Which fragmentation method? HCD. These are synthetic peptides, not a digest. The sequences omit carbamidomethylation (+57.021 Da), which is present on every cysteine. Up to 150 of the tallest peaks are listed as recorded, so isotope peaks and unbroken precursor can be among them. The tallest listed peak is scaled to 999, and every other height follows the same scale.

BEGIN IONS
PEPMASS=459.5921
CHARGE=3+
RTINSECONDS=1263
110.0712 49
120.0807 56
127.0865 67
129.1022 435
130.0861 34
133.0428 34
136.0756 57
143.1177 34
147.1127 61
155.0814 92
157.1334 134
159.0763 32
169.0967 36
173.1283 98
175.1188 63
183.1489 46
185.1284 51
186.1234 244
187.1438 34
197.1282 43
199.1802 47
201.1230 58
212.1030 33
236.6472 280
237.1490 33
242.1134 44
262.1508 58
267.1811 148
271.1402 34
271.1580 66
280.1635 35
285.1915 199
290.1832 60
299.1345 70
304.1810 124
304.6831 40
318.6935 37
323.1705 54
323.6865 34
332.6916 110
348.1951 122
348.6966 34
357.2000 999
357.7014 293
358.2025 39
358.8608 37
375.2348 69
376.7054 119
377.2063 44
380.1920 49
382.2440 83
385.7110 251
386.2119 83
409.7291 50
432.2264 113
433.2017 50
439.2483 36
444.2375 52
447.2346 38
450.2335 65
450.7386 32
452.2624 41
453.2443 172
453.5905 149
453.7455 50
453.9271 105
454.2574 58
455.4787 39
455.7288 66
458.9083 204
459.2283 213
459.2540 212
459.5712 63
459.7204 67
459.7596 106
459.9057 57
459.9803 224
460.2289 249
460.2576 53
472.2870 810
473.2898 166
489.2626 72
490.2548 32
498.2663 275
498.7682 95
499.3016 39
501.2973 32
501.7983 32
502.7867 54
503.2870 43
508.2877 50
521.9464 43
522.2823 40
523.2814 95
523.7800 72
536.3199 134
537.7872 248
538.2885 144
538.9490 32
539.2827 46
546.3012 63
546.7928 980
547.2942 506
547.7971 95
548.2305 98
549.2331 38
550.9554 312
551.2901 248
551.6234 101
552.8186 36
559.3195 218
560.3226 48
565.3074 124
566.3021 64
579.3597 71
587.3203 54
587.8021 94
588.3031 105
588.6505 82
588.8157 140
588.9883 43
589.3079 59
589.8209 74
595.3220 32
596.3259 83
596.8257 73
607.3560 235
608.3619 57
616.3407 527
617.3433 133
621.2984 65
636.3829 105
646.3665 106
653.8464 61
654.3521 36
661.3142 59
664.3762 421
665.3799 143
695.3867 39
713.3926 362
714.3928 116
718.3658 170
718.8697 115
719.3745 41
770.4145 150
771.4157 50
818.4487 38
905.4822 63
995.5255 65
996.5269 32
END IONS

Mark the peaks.
int PG-CO 127.09, int PG 155.08, b2-NH3 169.10, int LS-CO 173.13, y1 175.12, b2 186.12, int VP 197.13, int LS 201.12, int GPG 212.10, y4^2 236.65, y4^2 isotope 237.15, int PGS 242.11, y2 262.15, b3-H2O 267.18, y5-H2O^2 271.16, y5^2 280.16, b3 285.19, int GPGS 299.13, b7^2 304.18, b7^2 isotope 304.68, int PPGA 323.17, b8-H2O^2 323.69, b8^2 332.69, y7-H2O^2 348.20, y7-H2O^2 isotope 348.70, y7^2 357.20, y7^2 isotope 357.70, y7^2 2nd isotope 358.20, y3 375.23, y8-H2O^2 376.71, y8-H2O^2 isotope 377.21, int PPGAG 380.19, b4 382.24, y8^2 385.71, y8^2 isotope 386.21, b10^2 409.73, b11-H2O^2 444.24, b11^2 453.24, precursor-H2O^3 453.59, b11^2 isotope 453.75, precursor-H2O^3 isotope 453.93, precursor-H2O^3 2nd isotope 454.26, y4 472.29, y4 isotope 473.29, y11-H2O^2 489.26, y11^2 498.27, y11^2 isotope 498.77, b6 536.32, y12-H2O^2 537.79, y12-H2O^2 isotope 538.29, int PGSPLS 539.28, y12^2 546.79, y12^2 isotope 547.29, y12^2 2nd isotope 547.80, y5 559.32, y5 isotope 560.32, a7 579.36, y13-H2O^2 587.32, y13^2 596.33, y13^2 isotope 596.83, b7 607.36, b7 isotope 608.36, y6 616.34, y6 isotope 617.34, a8 636.38, b8-H2O 646.37, b8 664.38, b8 isotope 665.38, y7-H2O 695.39, y7 713.39, y7 isotope 714.39, y8 770.41, y8 isotope 771.42, b10 818.45, b11 905.48, y11 995.53, y11 isotope 996.53

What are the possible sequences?
* GKVPPGAGPGSPLSR (confidence 99%)

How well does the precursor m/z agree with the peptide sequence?
The theoretical value, m/z 459.5930, yields a relative error of -2.0 ppm.

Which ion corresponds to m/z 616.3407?
The peak at m/z 616.3407 is y6: the last 6 residues (GSPLSR), charge 1+.

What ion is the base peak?
m/z 357.2000 is labelled y7^2, which refers to the last 7 residues (PGSPLSR), charge 2+.

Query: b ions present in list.
b2, b3, b4, b6, b7, b8, b10 and b11.